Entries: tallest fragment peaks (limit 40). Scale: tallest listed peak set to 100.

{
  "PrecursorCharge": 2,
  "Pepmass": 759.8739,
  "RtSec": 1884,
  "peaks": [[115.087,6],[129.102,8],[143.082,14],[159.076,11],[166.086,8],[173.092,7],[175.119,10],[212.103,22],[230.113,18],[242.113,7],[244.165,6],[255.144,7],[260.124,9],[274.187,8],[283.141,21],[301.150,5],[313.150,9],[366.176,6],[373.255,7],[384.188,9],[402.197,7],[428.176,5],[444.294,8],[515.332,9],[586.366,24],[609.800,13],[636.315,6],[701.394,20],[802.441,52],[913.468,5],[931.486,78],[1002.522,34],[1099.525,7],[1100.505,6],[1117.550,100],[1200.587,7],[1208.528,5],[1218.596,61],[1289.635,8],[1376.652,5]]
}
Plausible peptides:
* AASATN[Deamidated]AETDAAAVVR [0.99]
Formula: C61H103N19O26; Calculated monoisotopic mass: 1517.7322 Da; Share of listed intensity explained: 90%; Backbone bonds with an ion: 14 of 15
Assigned peaks: a2 at 115.087, b2 at 143.082, internal-AS at 159.076, internal-AT at 173.092, y1 at 175.119, b3-H2O at 212.103, b3 at 230.113, internal-SAT-H2O at 242.113, internal-SAT at 260.124, y2 at 274.187, b4-H2O at 283.141, b4 at 301.150, y3 at 373.255, b5-H2O at 384.188, b5 at 402.197, y4 at 444.294, y5 at 515.332, y6 at 586.366, y12^2 at 609.800, y13-H2O^2 at 636.315, y7 at 701.394, y8 at 802.441, y9-H2O at 913.468, y9 at 931.486, y10 at 1002.522, y11 at 1117.550, y12-H2O at 1200.587, y12 at 1218.596, y13 at 1289.635, y14 at 1376.652

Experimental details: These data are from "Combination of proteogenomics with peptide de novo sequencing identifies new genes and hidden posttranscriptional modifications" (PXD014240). Organism of origin: Sordaria macrospora. Conditions of this sample: strain: R19027 (wild type); genotype: wild type; genome: PRJNA391581; material: mycelium; time: 7 days; medium: BMM liquid medium; method: trypsin digestion, pH 8. Digest: trypsin.